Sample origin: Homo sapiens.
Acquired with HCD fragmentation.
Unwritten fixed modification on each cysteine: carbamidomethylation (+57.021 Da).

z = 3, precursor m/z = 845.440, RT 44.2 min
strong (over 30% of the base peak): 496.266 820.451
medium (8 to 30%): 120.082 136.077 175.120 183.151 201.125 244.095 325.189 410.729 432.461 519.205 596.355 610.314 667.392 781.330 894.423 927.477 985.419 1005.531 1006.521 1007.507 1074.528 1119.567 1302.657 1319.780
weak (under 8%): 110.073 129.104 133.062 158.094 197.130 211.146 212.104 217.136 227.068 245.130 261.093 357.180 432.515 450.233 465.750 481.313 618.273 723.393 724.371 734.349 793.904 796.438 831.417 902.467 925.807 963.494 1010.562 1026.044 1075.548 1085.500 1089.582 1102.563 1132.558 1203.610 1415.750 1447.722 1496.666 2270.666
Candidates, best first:
1) KGPVVMAEDFLDINGQPINPHSR [99%]
Modified residues: none
Molecular formula: C111H176N32O34S
Monoisotopic mass: 2533.2747 Da
Explained intensity: 52%
Protein: V-type proton ATPase subunit B, kidney isoform (ATP6V1B1, P15313)
Precursor neutral mass: 2533.298 Da
Peak annotations:
  110.07 imm(H)
  120.08 imm(F)
  158.09 y1-NH3
  175.12 y1
  183.15 int(PI-CO)
  197.13 int(PV)
  211.15 int(PI)
  212.10 int(NP)
  245.13 y2-NH3
  325.19 int(PIN)
  410.73 y7²⁺
  465.75 y8-H2O²⁺
  481.31 b5
  496.27 y4
  610.31 y5
  723.39 y6
  793.90 b15²⁺
  820.45 y7
  927.48 b9
  1005.53 y9
  1074.53 b10
  1102.56 y10-NH3
  1119.57 y10
  1203.61 y22²⁺
  1302.66 b12
  1415.75 b13